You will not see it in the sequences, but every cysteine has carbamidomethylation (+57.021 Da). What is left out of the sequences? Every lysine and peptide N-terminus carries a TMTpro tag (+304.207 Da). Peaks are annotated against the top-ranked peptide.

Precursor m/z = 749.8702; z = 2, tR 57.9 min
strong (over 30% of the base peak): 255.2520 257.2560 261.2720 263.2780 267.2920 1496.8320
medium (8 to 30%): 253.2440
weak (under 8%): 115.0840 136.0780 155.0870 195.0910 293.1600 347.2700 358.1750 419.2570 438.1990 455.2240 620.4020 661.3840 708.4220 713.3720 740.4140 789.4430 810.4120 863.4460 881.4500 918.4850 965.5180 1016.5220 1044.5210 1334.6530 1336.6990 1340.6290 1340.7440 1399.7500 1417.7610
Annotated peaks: y4 at 455.2240, b6 at 881.4500, b7 at 1044.5210, imm(Y) at 136.0780, y4-NH3 at 438.1990, a7 at 1016.5220, b5 at 810.4120, y3 at 358.1750, b6-H2O at 863.4460
Proposed peptide: TETSSAYPPQN (prob. 85%)
Molecular formula: C58[13C]7H100N14[15N]2O24
Intensity explained: 6%
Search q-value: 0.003
Neutral mass: 1497.726 Da
Stretches of unproven order: T1-S5, P9-N11

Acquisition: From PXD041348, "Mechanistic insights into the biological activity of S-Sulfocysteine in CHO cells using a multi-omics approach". The material is from Cricetulus griseus. The sample: run type: fraction series; strain: CHO-K1 GS; material: cells; extract: tryptic peptides, high pH reversed-phase fraction; fraction: fraction 1. Digestion of the proteins employed trypsin. The data come from timsTOF Pro.